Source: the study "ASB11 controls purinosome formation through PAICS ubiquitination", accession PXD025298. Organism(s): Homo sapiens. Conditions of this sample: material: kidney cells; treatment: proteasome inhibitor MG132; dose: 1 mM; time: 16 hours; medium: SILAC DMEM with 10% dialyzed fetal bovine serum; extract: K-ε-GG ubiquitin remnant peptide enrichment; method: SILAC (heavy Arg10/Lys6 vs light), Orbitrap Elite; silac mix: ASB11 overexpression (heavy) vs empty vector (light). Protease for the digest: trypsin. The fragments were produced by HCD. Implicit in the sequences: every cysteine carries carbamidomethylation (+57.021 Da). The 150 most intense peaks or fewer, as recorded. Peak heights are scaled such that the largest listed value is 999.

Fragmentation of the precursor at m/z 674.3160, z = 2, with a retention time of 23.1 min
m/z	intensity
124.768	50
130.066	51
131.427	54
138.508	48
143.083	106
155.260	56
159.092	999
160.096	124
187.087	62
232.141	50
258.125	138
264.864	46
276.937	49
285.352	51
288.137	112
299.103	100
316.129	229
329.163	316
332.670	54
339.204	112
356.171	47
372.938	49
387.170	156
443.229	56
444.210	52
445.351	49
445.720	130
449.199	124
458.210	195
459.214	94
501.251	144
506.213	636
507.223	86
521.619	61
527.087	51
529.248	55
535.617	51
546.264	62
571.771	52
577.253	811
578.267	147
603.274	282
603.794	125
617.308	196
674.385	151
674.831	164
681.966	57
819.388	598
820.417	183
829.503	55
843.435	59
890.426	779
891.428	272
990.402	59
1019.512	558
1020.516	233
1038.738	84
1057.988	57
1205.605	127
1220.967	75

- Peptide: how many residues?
  Peptide length = 12 residues.

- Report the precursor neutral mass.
  1346.617 Da, the result of (m/z minus 1.00728) times 2.

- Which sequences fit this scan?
  1. AAWEAK[GG]AGGCGR: almost certain, 99%

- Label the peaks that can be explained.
  - 143.083: b2
- 159.092: W immonium
- 160.096: W immonium M+1
- 232.141: y2
- 258.125: int(AW)
- 288.137: int(WE-CO)
- 316.129: int(WE)
- 329.163: b3
- 387.170: int(AWE)
- 443.229: int(EAK[GG])
- 445.720: y8(2+)
- 449.199: y4
- 458.210: b4
- 459.214: b4 M+1
- 501.251: a5
- 506.213: y5
- 507.223: y5 M+1
- 529.248: b5
- 577.253: y6
- 578.267: b11-H2O(2+)
- 603.274: y10(2+)
- 819.388: y7
- 890.426: y8
- 891.428: y8 M+1